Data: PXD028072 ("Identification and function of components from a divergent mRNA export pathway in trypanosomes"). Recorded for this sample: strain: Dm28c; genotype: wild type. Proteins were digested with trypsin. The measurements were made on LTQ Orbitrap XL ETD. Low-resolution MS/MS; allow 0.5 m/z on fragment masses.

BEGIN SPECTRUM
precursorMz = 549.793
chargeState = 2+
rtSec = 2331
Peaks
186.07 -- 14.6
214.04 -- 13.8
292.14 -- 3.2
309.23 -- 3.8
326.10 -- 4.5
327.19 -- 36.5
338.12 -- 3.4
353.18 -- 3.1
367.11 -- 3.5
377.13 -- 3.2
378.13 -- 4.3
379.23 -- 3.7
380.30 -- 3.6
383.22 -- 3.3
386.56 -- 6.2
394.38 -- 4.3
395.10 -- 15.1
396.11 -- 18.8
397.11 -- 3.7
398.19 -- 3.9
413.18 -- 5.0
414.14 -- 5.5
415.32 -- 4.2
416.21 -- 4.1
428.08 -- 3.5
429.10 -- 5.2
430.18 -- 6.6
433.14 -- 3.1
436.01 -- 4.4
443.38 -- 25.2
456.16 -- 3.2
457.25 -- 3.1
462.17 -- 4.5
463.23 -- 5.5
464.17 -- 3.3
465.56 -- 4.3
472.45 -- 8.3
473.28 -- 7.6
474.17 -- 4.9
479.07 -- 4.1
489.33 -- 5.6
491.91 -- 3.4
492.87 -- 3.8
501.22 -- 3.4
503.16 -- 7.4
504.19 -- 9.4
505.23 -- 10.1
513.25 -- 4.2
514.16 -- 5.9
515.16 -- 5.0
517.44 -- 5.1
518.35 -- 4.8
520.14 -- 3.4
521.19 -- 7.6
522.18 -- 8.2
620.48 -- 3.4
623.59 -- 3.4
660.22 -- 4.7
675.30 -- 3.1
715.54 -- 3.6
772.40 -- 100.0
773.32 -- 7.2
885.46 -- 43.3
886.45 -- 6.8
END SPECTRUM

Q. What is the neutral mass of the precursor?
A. The value is 1097.571 Da, the product of (m/z − 1.00728) and 2.

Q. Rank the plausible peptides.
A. NVLPEEIER
Certainty: good

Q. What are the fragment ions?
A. 186.07 -> a2; 214.04 -> b2; 309.23 -> b3-H2O; 327.19 -> b3; 443.38 -> y7^2; 675.30 -> y5; 772.40 -> y6; 773.32 -> y6 13C; 885.46 -> y7; 886.45 -> y7 13C

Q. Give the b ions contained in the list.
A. b2 and b3.

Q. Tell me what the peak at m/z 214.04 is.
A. m/z 214.04, ion b2, the first 2 residues (NV), charge 1+.